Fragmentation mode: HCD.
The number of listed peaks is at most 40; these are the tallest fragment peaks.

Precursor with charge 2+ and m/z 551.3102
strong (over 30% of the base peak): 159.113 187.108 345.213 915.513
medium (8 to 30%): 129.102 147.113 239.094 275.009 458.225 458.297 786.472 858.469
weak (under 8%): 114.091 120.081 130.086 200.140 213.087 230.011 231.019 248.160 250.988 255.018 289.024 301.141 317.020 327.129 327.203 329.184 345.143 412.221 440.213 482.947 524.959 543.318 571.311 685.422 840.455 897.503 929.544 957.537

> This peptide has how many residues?
10 amino acid residues.

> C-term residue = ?
Lysine, symbol K.

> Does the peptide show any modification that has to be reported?
No, nothing to report.

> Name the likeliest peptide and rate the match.
1. SVETNILPTK	99%

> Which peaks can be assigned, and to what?
y1 at 147.113 | y2 at 248.160 | y3 at 345.213 | y4 at 458.297 | y6 at 685.422 | y7 at 786.472 | y8 at 915.513 | b2 at 187.108 | y1-18 at 129.102 | y1-17 at 130.086 | y3-18 at 327.203 | y8-18 at 897.503 | a2 at 159.113 | internal ETN-18 at 327.129 | internal TNI at 329.184 | internal ETN at 345.143 | internal ETNI at 458.225

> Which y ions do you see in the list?
y1, y2, y3, y4, y6, y7 and y8.